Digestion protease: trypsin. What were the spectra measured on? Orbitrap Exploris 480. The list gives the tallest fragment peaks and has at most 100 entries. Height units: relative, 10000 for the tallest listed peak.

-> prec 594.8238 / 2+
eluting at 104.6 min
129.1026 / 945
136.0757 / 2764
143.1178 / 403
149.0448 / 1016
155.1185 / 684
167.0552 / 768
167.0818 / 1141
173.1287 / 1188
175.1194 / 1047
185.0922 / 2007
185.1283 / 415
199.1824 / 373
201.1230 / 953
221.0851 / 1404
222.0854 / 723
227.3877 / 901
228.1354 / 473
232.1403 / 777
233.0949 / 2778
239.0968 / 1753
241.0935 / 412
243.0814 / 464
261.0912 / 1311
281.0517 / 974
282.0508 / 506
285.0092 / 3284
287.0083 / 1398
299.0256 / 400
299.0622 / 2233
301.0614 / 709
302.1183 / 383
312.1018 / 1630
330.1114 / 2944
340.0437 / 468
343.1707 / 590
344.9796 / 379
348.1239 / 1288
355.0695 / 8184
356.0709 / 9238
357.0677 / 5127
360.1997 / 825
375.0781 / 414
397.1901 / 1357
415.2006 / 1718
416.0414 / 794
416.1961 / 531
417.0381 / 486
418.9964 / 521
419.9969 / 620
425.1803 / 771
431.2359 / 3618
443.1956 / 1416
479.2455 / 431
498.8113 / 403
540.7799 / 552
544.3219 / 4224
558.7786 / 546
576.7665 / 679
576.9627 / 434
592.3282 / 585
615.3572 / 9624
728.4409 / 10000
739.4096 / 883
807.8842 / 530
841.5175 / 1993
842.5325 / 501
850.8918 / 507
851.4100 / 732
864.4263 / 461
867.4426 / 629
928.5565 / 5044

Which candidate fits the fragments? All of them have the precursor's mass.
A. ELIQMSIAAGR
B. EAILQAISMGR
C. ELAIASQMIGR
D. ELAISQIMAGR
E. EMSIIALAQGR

Which one? E, EMSIIALAQGR. b and y ions matched to peaks: 2 for A, 2 for B, 2 for C, 2 for D and 11 for E.

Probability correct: 99%
Labelled peaks: y1 175.1194; y2 232.1403; y3 360.1997; y4 431.2359; y5 544.3219; y6 615.3572; y7 728.4409; y8 841.5175; y9 928.5565; b2 261.0912; b3 348.1239; y3-NH3 343.1707; b2-H2O 243.0814; b3-H2O 330.1114; b4-H2O 443.1956; a2 233.0949; int SI-CO 173.1287; int IA 185.1283; int SI 201.1230